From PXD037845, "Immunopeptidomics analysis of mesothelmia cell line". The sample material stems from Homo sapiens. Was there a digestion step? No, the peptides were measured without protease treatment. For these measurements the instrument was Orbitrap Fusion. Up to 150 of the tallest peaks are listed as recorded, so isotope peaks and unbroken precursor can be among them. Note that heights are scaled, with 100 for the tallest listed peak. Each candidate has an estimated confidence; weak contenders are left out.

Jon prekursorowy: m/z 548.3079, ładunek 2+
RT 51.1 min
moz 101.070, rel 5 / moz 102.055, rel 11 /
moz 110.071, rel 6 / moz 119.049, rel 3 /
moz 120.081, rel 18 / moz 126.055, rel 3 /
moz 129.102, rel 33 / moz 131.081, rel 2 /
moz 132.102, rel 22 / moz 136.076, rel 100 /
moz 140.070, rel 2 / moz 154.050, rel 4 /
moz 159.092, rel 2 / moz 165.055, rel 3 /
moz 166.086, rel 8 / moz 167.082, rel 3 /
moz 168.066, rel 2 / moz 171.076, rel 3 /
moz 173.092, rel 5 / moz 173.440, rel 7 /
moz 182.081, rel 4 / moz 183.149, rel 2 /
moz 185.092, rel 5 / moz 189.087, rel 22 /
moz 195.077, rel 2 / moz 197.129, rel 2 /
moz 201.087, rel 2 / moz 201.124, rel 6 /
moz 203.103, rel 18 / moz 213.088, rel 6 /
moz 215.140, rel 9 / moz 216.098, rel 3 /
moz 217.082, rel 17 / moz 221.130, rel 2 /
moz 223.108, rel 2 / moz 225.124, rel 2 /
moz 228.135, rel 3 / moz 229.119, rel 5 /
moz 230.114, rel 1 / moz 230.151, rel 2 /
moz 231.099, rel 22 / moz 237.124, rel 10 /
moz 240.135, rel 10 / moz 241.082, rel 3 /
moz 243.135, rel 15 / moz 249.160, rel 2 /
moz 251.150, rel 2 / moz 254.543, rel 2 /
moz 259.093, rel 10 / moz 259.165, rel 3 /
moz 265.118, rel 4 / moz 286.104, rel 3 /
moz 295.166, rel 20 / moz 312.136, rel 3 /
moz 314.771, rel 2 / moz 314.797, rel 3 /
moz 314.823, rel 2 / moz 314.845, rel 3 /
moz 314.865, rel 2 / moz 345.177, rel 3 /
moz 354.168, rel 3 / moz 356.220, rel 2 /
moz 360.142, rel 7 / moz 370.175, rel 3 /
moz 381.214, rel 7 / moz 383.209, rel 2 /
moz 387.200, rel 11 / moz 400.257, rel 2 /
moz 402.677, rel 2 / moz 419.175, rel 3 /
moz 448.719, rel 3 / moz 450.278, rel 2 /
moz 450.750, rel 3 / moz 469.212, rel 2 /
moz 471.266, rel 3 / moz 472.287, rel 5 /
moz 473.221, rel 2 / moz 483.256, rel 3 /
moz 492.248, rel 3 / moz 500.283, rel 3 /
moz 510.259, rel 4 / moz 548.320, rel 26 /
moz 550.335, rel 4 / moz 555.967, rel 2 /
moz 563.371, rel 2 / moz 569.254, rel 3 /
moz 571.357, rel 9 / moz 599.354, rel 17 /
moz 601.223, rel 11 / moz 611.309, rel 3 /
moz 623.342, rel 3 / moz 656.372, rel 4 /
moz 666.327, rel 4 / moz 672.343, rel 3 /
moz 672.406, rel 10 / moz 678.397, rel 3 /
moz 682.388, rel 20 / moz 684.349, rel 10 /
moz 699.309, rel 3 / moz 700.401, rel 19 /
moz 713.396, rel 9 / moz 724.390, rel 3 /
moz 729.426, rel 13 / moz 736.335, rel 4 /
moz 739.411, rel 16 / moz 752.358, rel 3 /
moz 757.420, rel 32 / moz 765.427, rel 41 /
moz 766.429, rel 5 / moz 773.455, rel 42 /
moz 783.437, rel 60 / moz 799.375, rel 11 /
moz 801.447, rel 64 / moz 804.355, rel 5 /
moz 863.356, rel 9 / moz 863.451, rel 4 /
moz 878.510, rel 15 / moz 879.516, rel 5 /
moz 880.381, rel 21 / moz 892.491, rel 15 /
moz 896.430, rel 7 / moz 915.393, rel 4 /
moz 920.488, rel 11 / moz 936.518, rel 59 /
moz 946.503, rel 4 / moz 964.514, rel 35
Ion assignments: E immonium at 102.06; y1 at 132.10; Y immonium at 136.08; a2 at 203.10; b2-H2O at 213.09; b2 at 231.10; y2 at 295.17; b3-NH3 at 370.18; b3 at 387.20; a4 at 472.29; b4-NH3 at 483.26; b4 at 500.28; a5 at 571.36; b5 at 599.35; a6 at 672.41; b6-H2O at 682.39; b6 at 700.40; a7 at 773.46; b7-H2O at 783.44; b7 at 801.45; a8 at 936.52; b8-H2O at 946.50; b8 at 964.51
Best match: TERIVTTYI
P(correct): 99%
PTMs: none; Formula: C49H82N12O16; Calculated monoisotopic mass: 1094.5972 Da; Intensity explained: 47%; Bond coverage: 7 of 8; From protein: Dynamin-2 (DNM2, P50570); Location: 456-464; Species: Homo sapiens; Observed mass: 1094.601 Da; Order not fixed by the main ion series: T1-E2
Apparently also in the isolation window: TEEILEKSF/2 at m/z 548.28, with y1 at 166.09; b3 at 360.14; y3 at 381.21; y4 at 510.26; y5 at 623.34